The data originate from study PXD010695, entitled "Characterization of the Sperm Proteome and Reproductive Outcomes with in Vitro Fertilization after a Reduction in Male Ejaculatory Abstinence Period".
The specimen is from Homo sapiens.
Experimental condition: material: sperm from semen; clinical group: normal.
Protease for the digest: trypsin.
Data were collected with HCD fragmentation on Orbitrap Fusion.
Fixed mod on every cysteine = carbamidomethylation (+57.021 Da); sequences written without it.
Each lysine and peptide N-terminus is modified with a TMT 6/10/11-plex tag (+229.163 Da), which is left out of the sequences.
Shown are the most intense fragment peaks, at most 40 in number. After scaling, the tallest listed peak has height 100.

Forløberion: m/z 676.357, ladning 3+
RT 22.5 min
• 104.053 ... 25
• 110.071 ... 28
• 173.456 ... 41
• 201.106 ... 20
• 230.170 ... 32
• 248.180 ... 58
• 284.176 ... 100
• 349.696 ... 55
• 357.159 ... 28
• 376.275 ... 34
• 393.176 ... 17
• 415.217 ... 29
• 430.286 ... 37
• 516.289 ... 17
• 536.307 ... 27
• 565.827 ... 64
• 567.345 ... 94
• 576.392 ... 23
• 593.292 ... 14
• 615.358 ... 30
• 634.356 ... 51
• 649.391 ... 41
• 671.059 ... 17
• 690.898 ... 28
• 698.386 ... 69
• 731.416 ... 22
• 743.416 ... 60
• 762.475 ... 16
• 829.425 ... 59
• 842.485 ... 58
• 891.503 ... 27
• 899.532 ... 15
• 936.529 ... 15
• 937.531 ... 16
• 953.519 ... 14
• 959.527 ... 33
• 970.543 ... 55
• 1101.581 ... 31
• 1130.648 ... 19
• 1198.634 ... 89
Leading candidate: TVHMMPMQVQVQVNR
Confidence: confident, 99%
Modifications: only the fixed ones
Matched intensity: 61%
Bonds covered: 10 of 14
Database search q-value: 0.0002
From protein: Mucin-2 (MUC2, Q02817)
Identified fragments: y4 (516.289), y5 (615.358), y6 (743.416), y7 (842.485), y8 (970.543), y9 (1101.581), y10 (1198.634), b2 (430.286), b3 (567.345), b3^2 (284.176), b4 (698.386), b4^2 (349.696), b5 (829.425), b5^2 (415.217), b8^2 (593.292), y8-17 (953.519), int. PMQ (357.159), immonium M (104.053), immonium H (110.071), tag ion (230.170)